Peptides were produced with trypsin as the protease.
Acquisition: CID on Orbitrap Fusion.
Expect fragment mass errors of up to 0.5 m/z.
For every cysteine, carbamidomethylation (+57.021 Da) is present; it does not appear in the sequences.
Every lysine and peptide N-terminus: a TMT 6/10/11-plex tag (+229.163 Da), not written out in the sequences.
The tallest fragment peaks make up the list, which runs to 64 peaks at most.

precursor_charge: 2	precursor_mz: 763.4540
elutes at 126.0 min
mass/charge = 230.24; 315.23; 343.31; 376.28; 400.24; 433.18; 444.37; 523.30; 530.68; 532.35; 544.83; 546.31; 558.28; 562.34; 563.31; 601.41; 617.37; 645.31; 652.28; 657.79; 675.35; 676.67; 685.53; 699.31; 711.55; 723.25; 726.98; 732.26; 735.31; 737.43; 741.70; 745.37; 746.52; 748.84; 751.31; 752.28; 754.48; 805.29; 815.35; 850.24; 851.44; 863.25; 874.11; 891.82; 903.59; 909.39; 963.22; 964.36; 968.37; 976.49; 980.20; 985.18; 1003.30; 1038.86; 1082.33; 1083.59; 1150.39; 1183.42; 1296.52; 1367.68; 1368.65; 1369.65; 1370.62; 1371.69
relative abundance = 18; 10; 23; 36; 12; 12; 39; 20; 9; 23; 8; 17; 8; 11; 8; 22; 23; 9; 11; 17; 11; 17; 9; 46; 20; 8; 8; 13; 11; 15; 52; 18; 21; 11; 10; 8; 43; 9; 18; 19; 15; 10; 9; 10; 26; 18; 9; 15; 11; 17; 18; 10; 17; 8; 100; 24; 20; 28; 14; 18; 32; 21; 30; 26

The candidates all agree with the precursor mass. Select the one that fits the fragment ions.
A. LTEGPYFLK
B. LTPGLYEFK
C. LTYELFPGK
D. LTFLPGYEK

Answer: B, LTPGLYEFK.

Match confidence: 99%
Peak annotations: 376.28 is y1 | 652.28 is y3 | 815.35 is y4 | 1082.33 is y7 | 1183.42 is y8 | 343.31 is b1 | 444.37 is b2 | 711.55 is b5 | 315.23 is a1 | 523.30 is y2 or b3-H2O | 754.48 is parent-H2O^2+